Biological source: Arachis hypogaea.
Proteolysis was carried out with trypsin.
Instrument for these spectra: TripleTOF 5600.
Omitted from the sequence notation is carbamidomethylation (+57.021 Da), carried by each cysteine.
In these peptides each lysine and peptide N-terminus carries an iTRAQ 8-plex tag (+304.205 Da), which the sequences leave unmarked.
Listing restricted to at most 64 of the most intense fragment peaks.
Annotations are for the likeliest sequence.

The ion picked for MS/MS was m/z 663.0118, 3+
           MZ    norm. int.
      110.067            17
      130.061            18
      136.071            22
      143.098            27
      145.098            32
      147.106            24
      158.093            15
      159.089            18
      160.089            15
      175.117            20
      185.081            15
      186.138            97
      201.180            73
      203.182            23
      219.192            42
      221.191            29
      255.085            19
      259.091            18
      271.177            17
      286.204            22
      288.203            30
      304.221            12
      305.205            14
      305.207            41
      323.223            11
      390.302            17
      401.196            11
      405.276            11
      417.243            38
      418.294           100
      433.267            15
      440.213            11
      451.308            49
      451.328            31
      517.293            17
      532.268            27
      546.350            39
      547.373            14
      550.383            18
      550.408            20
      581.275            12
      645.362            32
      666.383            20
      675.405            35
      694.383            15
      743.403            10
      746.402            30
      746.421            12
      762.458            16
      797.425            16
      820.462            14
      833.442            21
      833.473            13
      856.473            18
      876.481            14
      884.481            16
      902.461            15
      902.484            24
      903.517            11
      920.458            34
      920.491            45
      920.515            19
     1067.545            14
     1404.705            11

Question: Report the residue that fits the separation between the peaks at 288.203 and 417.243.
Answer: Measured gap 129.040 versus residue mass 129.043: a match to glutamate (E).

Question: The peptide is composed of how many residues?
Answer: 15 residues long.

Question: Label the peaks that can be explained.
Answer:
m/z 158.093: y(1)-NH3
m/z 175.117: y(1)
m/z 271.177: y(2)-NH3
m/z 288.203: y(2)
m/z 390.302: a(1)
m/z 417.243: y(3)
m/z 418.294: b(1)
m/z 532.268: y(4)
m/z 546.350: b(2)
m/z 645.362: y(5)
m/z 675.405: b(3)
m/z 746.402: y(6)
m/z 833.442: y(7)
m/z 902.461: y(8)-H2O
m/z 902.484: b(6)-H2O
m/z 920.458: y(8)
m/z 920.491: b(6)
m/z 1067.545: y(9)

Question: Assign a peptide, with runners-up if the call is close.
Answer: LQESGTFSSTLDELR
Probability: 0.99

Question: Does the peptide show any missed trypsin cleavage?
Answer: No site was missed.